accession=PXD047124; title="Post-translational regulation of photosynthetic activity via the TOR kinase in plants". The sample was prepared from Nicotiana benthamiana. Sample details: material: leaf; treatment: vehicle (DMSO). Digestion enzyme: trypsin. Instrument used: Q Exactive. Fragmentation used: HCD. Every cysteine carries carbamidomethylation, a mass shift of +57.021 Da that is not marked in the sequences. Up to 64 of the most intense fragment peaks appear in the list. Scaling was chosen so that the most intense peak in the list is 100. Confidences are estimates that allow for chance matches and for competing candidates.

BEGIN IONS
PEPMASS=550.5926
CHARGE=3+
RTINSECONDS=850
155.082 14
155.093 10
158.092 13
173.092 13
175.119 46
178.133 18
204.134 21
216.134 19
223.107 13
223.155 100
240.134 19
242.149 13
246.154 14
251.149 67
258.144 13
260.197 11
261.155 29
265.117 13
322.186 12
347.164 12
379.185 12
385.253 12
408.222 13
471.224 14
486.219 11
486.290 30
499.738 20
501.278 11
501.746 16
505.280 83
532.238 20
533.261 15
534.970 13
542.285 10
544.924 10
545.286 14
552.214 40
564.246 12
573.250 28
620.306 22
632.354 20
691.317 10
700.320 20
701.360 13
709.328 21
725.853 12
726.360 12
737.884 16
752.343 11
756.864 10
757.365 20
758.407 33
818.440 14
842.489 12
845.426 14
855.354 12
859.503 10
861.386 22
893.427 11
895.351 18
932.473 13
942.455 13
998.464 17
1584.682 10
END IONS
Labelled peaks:
| m/z | ion |
|---|---|
| 204.134 | y2 +GK |
| 261.155 | y3 +G |
| 408.222 | y4 +F |
| 505.280 | y5 +P |
| 620.306 | y6 +D |
| 757.365 | y7 +H |
| 379.185 | y7 2+ |
| 471.224 | y9 2+ +PS |
| 998.464 | y10 +G |
| 499.738 | y10 2+ |
| 700.320 | y14 2+ |
| 756.864 | y15 2+ +I |
| 251.149 | b2 +HI |
| 709.328 | b7 |
| 893.427 | b9 +PS |
| 573.250 | b11 2+ +HD |
| 752.343 | b15 2+ |
| 691.317 | b7-H2O |
| 564.246 | b11-H2O 2+ |
| 223.155 | a2 |
| 544.924 | parent-NH3 3+ |
| 155.082 | internal GP |
Possible sequences:
1) HIGQDTGPSHDPFGGK [confident, 99%]
Mods: none | Theoretical neutral mass: 1648.7594 Da | Precursor mass error: -2.1 ppm | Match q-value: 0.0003 | Precursor neutral mass: 1648.756 Da